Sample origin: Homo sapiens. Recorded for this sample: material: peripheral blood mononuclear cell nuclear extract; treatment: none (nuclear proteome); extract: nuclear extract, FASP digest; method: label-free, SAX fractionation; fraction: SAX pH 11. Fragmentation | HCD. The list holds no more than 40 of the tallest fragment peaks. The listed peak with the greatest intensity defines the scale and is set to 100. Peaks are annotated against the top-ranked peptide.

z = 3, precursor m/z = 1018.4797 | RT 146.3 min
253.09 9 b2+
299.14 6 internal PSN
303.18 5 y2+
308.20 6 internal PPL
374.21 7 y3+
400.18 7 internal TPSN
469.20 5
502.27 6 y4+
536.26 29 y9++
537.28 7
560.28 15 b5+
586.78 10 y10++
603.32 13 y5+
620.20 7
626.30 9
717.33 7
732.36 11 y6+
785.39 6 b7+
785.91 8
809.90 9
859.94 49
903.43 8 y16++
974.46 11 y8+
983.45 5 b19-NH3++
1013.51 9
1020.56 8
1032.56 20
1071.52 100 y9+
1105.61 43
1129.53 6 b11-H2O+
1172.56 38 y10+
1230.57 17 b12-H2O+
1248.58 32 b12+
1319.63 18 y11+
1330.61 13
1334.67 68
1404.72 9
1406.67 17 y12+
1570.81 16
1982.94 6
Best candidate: DHPPLPQTSSSTPSNTSFTPNQETQAQR
Assignment confidence: almost certain
Chemical formula: C127H197N39O49
Precursor mass error: +1.6 ppm
Matched intensity: 57%
Bond coverage: 14 of 27
Source protein: Myeloid cell nuclear differentiation antigen (MNDA, P41218)
Species: Homo sapiens
Neutral mass: 3052.417 Da
Order taken from the database: D1-H2, P3-L5, P6-Q7, T8-T12, P13-T16, N21-Q22, Q27-R28